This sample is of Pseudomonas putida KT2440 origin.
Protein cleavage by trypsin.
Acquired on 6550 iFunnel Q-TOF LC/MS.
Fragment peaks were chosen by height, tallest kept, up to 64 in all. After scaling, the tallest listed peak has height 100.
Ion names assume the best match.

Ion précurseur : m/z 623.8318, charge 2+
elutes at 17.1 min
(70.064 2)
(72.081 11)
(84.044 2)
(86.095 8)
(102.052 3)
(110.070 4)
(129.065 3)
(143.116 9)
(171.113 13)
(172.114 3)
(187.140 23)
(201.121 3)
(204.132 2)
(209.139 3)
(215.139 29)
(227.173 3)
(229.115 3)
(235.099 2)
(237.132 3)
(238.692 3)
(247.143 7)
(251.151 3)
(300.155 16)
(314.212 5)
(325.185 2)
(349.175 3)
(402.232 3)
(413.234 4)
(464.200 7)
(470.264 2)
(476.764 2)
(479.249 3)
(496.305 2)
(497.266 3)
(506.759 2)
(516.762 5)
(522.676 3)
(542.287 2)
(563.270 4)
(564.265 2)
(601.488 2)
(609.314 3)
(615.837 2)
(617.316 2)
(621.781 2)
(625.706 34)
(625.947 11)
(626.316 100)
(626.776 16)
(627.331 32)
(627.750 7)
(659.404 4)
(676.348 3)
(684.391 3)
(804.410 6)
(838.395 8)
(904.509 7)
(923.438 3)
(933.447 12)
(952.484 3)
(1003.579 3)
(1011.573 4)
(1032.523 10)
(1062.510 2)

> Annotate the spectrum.
b2 (215.139), a2 (187.140), y8 (933.447), Imm-V (72.081), y9 (1032.523), Imm-L/I (86.095), y4 (464.200), y7 (804.410), y9²⁺ (516.762), b3 (314.212), y5 (563.270), y6 (676.348), b6 (684.391), y3 (349.175), LVEQ internal (470.264), Imm-E-H2O (84.044)

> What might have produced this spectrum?
TLVEQLVDDSK
Chance of being right: 0.90